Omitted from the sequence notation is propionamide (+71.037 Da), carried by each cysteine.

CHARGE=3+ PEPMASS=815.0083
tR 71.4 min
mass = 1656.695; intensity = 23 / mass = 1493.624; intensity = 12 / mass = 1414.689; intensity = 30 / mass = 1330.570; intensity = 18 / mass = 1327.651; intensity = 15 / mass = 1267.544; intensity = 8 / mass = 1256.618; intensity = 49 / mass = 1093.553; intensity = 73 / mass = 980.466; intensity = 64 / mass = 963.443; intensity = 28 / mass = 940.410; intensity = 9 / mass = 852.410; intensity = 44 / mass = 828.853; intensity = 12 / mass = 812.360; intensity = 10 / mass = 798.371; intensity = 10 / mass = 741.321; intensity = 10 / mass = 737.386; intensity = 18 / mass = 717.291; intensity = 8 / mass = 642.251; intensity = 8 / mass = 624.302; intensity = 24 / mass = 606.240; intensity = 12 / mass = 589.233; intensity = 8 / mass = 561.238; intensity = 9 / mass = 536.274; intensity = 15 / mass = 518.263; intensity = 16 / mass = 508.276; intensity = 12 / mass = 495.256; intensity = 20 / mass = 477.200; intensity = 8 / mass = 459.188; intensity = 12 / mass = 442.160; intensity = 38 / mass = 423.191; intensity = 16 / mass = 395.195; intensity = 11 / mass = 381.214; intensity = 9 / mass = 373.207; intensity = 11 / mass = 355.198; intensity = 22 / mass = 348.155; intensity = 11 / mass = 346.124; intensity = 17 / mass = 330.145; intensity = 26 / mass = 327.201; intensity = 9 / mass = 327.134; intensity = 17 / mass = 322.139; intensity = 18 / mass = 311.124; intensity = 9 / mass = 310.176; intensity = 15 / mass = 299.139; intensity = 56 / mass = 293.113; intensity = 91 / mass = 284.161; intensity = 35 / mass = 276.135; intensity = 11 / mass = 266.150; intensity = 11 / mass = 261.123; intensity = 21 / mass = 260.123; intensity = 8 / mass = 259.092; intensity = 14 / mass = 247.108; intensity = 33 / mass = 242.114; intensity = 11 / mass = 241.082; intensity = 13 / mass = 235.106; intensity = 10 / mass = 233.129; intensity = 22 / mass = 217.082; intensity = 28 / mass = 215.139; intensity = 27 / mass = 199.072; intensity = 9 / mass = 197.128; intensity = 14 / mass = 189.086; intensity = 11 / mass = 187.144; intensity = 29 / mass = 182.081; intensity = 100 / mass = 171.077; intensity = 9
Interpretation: YYDFQQAVDHPEYPYSEEY, 99%
Calculated mass: 2441.9964 Da
Precursor error: +2.7 ppm
Backbone bonds with an ion: 9 of 18
Species: Bos taurus
Identified fragments:
- y1, 182.081
- y2-H2O, 293.113
- a2, 299.139
- b3, 442.160
- internal PYS-H2O, 330.145
- b13, 1656.695
- b2, 327.134
- internal SEE, 346.124
- b13(2+), 828.853
- b12, 1493.624
- internal PYSEE, 606.240
- internal PYS, 348.155
- y2, 311.124
- a4, 561.238
- internal PYSE, 477.200
- b5, 717.291
- b4, 589.233
- b10, 1267.544
Likely also present: ITSAYLQDIENAYK/2 at m/z 814.91, with b2 215.139, y2 310.176, b4 373.207, y3 381.214, y4 495.256, b5 536.274, y5 624.302, y6 737.386, y7 852.410, y8 980.466, y9 1093.553, y10 1256.618, y11 1327.651, y12 1414.689

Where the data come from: The sample analysed here came from Bos taurus. Sample conditions: strain: German Holstein; material: kidney cortex and medulla; medium: total mixed ration, 15% crude protein. Protease: trypsin. For these measurements the instrument was Q Exactive HF.